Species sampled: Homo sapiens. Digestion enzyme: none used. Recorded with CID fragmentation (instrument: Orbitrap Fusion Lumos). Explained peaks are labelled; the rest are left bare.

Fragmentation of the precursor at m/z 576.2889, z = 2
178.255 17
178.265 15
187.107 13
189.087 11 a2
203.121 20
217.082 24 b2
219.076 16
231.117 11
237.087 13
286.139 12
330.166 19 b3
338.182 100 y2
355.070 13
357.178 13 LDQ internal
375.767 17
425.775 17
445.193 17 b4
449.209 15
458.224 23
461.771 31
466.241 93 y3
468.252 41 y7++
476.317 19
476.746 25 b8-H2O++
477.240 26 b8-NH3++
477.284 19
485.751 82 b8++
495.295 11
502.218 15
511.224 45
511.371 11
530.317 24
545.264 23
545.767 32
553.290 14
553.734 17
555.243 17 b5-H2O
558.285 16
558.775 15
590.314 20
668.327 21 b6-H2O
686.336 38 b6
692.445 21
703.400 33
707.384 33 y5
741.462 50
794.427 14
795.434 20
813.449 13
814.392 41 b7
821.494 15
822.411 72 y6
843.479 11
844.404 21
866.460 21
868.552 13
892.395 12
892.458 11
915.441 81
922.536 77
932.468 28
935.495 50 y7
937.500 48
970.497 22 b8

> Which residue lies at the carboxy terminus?
Tyrosine, Y.

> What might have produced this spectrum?
SELDQIQRY
Est. probability: 99%
Could also be: none
Another precursor seems to contribute: MVTEIRLKY, 2+, precursor 576.83. Ions: b2 231.117, y5 692.445, y6 821.494, b7 843.479, y7 922.536